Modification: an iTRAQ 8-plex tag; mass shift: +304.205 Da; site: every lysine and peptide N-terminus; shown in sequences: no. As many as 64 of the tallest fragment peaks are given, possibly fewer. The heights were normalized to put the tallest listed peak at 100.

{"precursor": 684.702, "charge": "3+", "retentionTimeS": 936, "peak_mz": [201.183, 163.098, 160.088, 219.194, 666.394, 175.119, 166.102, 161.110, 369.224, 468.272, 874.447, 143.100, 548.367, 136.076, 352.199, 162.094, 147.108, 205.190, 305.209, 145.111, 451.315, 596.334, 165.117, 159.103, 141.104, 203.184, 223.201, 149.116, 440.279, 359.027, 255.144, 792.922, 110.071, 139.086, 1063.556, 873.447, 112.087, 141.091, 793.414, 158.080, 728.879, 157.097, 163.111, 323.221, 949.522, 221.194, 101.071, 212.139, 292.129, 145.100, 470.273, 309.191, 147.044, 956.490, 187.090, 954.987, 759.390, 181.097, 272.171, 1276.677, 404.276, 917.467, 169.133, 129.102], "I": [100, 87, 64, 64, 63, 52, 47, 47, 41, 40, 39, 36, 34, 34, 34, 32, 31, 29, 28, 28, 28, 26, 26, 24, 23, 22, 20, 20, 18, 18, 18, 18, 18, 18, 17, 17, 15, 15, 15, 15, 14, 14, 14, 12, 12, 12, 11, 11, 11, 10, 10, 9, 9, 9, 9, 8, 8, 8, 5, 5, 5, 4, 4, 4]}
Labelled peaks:
175.12 y1 +R
272.17 y2 +P
369.22 y3 +P
470.27 y4 +T
666.39 y6 +PV
728.88 y14^2
792.92 y15^2 +Q
468.27 b1 +Y
596.33 b2 +Q
759.39 b3 +Y
873.45 b5 +GG
255.14 y2-NH3
352.20 y3-NH3
949.52 y9-NH3
1063.56 y10-NH3
1276.68 y13-NH3
440.28 a1
101.07 Q immonium
112.09 R-NH3 immonium
136.08 Y immonium
Top candidate: YQYGGVNSGRPVTPPR, 99%
Chemical formula: C84[13C]7H142N27[15N]O26
Calculated monoisotopic mass: 2051.0855 Da
Intensity explained: 30%
Cleavages seen: 9 of 15
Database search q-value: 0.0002
Precursor neutral mass: 2051.084 Da
Residues whose order the peaks leave open: V6-R10, P11-V12

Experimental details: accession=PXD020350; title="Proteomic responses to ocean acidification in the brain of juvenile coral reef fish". The origin of the sample is Acanthochromis polyacanthus. Sample details: material: whole brain; time: juvenile, 5 weeks old; extract: protein, tryptic peptides, SCX fractionated; mixed channels: control and elevated CO2 (short-term, long-term, inter-generational) for sensitive and tolerant parental phenotypes. Peptides were generated by digestion with trypsin. Spectra were acquired on Q Exactive HF.